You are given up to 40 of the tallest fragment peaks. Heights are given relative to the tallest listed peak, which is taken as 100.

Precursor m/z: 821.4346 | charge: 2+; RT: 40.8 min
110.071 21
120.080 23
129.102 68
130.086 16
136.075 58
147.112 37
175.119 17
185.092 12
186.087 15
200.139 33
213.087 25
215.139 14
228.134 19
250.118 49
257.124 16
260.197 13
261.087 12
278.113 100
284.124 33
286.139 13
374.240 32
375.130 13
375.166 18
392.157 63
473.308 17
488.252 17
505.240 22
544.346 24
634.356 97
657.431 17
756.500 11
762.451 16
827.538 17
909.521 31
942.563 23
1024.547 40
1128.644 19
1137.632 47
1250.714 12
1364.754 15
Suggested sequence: NYNIIDFKPYNIK
Confidence in the match: secure
Mods: none; Calculated monoisotopic mass: 1640.8562 Da; Mass error: -1.0 ppm; Share of listed intensity explained: 74%
Explained peaks: 120.080 -> F immonium, 129.102 -> y1-H2O, 130.086 -> y1-NH3, 136.075 -> Y immonium, 147.112 -> y1, 200.139 -> internal NI-CO, 228.134 -> internal NI, 250.118 -> a2, 260.197 -> y2, 261.087 -> b2-NH3, 278.113 -> b2, 374.240 -> y3, 375.130 -> b3-NH3, 375.166 -> internal PYN, 392.157 -> b3, 488.252 -> internal DFKP, 505.240 -> b4, 634.356 -> y5, 762.451 -> y6, 909.521 -> y7, 1024.547 -> y8, 1137.632 -> y9, 1250.714 -> y10, 1364.754 -> y11

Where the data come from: Organism of origin: Prevotella intermedia ATCC 25611 = DSM 20706. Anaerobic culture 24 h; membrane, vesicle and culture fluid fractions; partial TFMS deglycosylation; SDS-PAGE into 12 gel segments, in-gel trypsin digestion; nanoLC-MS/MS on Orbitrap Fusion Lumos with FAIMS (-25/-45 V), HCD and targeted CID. Sample conditions: strain: ATCC 25611; medium: brain-heart infusion and tryptic soy broth with hemin, vitamin K and cysteine; time: 24 h growth. Digest: trypsin. Instrument | Orbitrap Fusion Lumos.